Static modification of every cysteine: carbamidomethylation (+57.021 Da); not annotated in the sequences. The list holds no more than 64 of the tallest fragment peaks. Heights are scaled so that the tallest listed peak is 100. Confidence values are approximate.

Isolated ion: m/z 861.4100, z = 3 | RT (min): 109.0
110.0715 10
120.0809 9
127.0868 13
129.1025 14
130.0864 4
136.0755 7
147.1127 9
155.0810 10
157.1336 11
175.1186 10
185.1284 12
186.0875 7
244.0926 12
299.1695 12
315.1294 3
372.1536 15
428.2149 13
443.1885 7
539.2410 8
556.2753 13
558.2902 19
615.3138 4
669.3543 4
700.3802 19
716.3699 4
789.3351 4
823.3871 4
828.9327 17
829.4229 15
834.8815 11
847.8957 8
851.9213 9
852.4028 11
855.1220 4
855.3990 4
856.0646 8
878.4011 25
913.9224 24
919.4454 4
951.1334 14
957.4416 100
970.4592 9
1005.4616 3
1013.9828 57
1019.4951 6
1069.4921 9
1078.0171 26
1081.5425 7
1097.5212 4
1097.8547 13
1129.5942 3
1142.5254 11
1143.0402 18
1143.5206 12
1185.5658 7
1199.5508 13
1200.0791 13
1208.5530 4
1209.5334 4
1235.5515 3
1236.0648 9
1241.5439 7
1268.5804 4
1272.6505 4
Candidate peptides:
#1 IANEQISASSTYSDGRWTPQQSR [0.99]
Molecular formula: C108H168N34O40 | Calculated monoisotopic mass: 2581.2157 Da | Mass error: -2.9 ppm | Explained intensity: 59% | Bonds covered: 12 of 22 | Observed mass: 2581.208 Da | Order not shown by the fragments: I1-A2, S10-D14, G15-W17, P19-S22
Ion assignments:
175.1186  y1
615.3138  y5
716.3699  y6
558.2902  y9++
834.8815  y14++
878.4011  y15++
913.9224  y16++
957.4416  y17++
1013.9828  y18++
1078.0171  y19++
1142.5254  y20++
1199.5508  y21++
185.1284  b2
299.1695  b3
428.2149  b4
556.2753  b5
669.3543  b6
1005.4616  y18-NH3++
1069.4921  y19-NH3++
539.2410  b5-NH3
157.1336  a2
855.3990  precursor-H2O+++
186.0875  internal AN
244.0926  internal NE
315.1294  internal ANE
372.1536  internal NEQ
443.1885  internal ANEQ
136.0755  immonium Y

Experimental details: In terms of species, the sample is from Homo sapiens. Recorded for this sample: material: cells; extract: HLA class I bound peptides (immunoprecipitation); fraction: SCX fraction 2. Fragmentation was done with HCD.